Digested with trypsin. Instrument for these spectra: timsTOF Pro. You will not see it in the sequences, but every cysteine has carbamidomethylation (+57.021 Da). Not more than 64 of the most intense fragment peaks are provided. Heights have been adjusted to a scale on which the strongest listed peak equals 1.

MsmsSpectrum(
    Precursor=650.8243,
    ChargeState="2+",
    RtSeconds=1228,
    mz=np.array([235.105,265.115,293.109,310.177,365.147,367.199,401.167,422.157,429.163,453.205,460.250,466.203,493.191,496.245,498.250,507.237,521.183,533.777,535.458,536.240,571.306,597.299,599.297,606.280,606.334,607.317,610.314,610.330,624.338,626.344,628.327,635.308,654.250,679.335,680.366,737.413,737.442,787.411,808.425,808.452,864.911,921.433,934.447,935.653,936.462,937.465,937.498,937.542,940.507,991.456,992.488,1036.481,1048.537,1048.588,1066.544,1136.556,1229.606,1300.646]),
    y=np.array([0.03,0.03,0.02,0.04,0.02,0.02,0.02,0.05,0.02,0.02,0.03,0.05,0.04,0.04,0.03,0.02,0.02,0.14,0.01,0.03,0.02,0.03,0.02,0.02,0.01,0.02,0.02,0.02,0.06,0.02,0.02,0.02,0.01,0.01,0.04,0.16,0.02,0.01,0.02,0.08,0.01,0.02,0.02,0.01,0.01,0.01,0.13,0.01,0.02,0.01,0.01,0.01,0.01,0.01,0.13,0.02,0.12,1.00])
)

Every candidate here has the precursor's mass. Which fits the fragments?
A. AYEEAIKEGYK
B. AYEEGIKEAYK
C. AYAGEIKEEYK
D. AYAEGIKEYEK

Answer: A

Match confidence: 99%
Fragment annotation: 235.11 [b2] | 310.18 [y2] | 367.20 [y3] | 422.16 [internal-YEE] | 460.25 [y8-H2O++] | 493.19 [b4] | 496.25 [y4] | 533.78 [y9++] | 606.33 [y5-H2O] | 607.32 [y5-NH3] | 624.34 [y5] | 737.41 [y6] | 787.41 [b7-H2O] | 808.45 [y7] | 934.45 [b8] | 937.50 [y8] | 991.46 [b9] | 1048.54 [y9-H2O] | 1066.54 [y9] | 1229.61 [y10] | 1300.65 [precursor]